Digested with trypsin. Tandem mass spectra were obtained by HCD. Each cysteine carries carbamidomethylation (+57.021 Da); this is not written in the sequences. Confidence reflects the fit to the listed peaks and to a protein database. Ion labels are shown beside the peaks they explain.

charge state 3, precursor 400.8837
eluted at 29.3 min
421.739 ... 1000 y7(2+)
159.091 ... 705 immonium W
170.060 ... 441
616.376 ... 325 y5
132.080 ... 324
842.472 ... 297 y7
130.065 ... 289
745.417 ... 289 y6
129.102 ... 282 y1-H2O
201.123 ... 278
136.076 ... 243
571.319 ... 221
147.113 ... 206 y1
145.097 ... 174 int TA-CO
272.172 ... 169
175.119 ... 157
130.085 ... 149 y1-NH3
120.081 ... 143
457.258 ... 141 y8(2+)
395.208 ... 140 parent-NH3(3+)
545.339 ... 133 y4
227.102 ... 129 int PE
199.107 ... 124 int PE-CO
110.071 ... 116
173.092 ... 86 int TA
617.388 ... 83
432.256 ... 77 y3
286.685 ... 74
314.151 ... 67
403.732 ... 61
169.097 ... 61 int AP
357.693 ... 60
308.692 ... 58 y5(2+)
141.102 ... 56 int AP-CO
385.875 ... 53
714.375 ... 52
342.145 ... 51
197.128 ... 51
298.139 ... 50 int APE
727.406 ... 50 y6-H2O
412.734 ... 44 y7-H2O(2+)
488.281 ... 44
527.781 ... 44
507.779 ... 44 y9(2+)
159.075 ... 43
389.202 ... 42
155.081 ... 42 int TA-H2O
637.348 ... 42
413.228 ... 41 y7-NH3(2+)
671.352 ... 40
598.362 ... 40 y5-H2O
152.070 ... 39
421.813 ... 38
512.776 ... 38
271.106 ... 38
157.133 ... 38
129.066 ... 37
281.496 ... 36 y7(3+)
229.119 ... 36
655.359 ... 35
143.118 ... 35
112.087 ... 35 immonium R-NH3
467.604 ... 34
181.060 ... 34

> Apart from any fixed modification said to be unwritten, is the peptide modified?
No, there is none to report.

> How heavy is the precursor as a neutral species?
The value is 1199.629 Da, the product of (m/z − 1.00728) and 3.

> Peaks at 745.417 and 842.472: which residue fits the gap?
Gap: 97.055 | Match: proline (P) | Residue mass: 97.053

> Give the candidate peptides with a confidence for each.
WTAPEALREK
Chance of being right: 99%